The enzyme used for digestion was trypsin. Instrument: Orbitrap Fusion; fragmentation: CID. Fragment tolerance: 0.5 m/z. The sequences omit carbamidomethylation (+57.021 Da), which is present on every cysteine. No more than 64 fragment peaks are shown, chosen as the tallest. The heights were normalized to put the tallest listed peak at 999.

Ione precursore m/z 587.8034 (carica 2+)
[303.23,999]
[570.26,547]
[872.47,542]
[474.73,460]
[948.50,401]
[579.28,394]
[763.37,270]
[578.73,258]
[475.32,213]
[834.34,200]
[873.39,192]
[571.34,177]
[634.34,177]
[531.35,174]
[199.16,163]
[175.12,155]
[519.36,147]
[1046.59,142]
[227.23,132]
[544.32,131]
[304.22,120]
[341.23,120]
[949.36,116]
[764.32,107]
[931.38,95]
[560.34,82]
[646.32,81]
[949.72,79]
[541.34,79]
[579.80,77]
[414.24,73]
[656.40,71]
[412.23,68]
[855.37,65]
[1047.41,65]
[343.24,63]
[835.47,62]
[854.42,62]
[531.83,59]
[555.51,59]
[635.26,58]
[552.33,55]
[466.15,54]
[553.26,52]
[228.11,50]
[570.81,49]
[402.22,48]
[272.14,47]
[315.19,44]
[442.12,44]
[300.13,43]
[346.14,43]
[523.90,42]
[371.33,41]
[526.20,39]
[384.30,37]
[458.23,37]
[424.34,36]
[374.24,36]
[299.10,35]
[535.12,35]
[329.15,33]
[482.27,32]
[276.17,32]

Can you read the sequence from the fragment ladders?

Given a precursor m/z of 587.8034 and a charge of 2+, the neutral mass equals 1173.592 Da.

For the y series, read from the C-terminus and start from water plus a proton (19.018):
y1 175.12: +156.10 = R
y2 303.23: +128.11 = K/Q
y4 519.36: +216.13 = maybe D + T, or E + S; order not shown
y5 634.34: +114.98 = D
y6 763.37: +129.03 = E
y7 834.34: +70.97 = A
y8 948.50: +114.16 = N
What remains between the final y ion and the whole peptide (MH+)? 226.10 = maybe E + P, or L/I + L/I; order not shown

Take a proton (1.007) as the start and read the b series from the N-terminus:
b2 227.23: +226.22 = maybe E + P, or L/I + L/I; order not shown
b3 341.23: +114.00 = N
b4 412.23: +71.00 = A
b5 541.34: +129.11 = E
b6 656.40: +115.06 = D
b8 872.47: +216.07 = maybe D + T, or E + S; order not shown
(MH+ - H2O) less the final b ion: 284.12 = maybe F + H, or H + M(+15.99), or K/Q + R; order not shown

Result: <gap 226.22>NAED<gap 216.07>(K/Q)R, incomplete where a mass is shown.

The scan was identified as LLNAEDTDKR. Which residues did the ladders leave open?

226.22: LL, 226.168 by calculation
216.07: TD, 216.075 by calculation
The peptide's calculated mass is 1173.599 Da.

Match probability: 99%
Fragment assignments: [(175.12, "y1+"), (199.16, "a2+"), (227.23, "b2+"), (303.23, "y2+"), (341.23, "b3+"), (384.30, "a4+"), (412.23, "b4+"), (474.73, "y8++"), (519.36, "y4+"), (531.35, "y9++"), (541.34, "b5+"), (579.28, "prec-H2O++"), (634.34, "y5+"), (635.26, "y5+ iso1"), (656.40, "b6+"), (763.37, "y6+"), (764.32, "y6+ iso1"), (834.34, "y7+"), (835.47, "y7+ iso1"), (854.42, "b8-H2O+"), (855.37, "b8-NH3+"), (872.47, "b8+"), (873.39, "b8+ iso1"), (931.38, "y8-NH3+"), (948.50, "y8+"), (949.36, "y8+ iso1")]